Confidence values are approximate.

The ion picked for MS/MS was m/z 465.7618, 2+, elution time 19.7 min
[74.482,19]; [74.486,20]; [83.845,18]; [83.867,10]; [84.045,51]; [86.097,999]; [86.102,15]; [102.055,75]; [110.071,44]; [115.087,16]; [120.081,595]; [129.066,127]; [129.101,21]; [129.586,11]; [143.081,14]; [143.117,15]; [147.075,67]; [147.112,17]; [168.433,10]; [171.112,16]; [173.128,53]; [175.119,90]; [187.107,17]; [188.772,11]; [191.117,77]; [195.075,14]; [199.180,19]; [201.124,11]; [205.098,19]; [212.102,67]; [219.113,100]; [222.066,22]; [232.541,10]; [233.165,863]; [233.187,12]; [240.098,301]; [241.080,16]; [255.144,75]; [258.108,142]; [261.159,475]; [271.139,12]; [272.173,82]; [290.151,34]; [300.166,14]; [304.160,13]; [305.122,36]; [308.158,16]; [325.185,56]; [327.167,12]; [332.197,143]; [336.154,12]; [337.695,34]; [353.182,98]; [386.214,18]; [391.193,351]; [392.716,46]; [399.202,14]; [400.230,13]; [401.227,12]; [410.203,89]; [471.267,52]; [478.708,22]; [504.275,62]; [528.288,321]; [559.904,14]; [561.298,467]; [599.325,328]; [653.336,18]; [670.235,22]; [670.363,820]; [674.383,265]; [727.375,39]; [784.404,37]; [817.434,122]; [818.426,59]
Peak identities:
y1 +R: 175.119
y2 +P: 272.173
y3 +Q: 400.230
y4 +A: 471.267
y5 +G: 528.288
y6 +A: 599.325
y6(2+): 300.166
y7 +A: 670.363
y8 +F: 817.434
b2 +IF: 261.159
b3 +A: 332.197
y2-NH3: 255.144
y7-NH3: 653.336
a2: 233.165
internal AA-CO: 115.087
internal AG: 129.066
internal AA: 143.081
internal FA-CO: 191.117
internal FA: 219.113
internal AAGA: 271.139
internal FAA: 290.151
imm. Q-NH3: 84.045
imm. L/I: 86.097
imm. F: 120.081
ID: IFAAGAQPR [99%]
Modified residues: none; Calculated mass: 929.5083 Da; Precursor error: +0.8 ppm; Matched intensity: 65%; Bonds covered: 8 of 8; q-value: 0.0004; Protein's organism: Psylliodes chrysocephalus

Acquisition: The material is from Psylliodes chrysocephalus. Recorded for this sample: material: whole body, adult females (pool of 4). Protease for the digest: trypsin. Instrument: Q Exactive (fragmentation by HCD).